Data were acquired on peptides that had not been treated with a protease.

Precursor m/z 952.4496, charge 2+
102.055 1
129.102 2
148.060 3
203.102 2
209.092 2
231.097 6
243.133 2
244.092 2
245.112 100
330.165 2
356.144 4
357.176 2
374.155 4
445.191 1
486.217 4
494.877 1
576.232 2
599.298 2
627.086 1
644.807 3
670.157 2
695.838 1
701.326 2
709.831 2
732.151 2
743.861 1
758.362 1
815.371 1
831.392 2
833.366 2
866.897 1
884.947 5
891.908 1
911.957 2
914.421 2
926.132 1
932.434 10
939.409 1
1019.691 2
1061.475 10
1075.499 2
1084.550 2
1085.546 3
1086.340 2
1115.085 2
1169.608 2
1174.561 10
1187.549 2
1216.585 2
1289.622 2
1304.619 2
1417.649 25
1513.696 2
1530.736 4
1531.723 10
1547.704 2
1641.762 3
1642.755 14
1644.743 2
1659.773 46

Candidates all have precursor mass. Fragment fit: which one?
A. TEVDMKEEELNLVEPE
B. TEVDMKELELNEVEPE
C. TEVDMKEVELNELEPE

Choose C, TEVDMKEVELNELEPE. A count of matched b and y ions gives 10 for A, 11 for B and 15 for C.

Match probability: 0.99
Peaks accounted for: [(148.06, "y_1"), (245.11, "y_2"), (374.16, "y_3"), (231.10, "b_2"), (330.17, "b_3"), (445.19, "b_4"), (576.23, "b_5"), (833.37, "b_7"), (932.43, "b_8"), (1061.48, "b_9"), (1174.56, "b_10"), (644.81, "b_11²⁺"), (1417.65, "b_12"), (1530.74, "b_13"), (1659.77, "b_14"), (356.14, "y_3-H2O"), (914.42, "b_8-H2O"), (1513.70, "b_13-NH3"), (1641.76, "b_14-H2O"), (1642.76, "b_14-NH3"), (203.10, "a_2"), (243.13, "internal-EL"), (244.09, "internal-NE"), (357.18, "internal-ELN"), (486.22, "internal-ELNE"), (102.06, "immonium E")]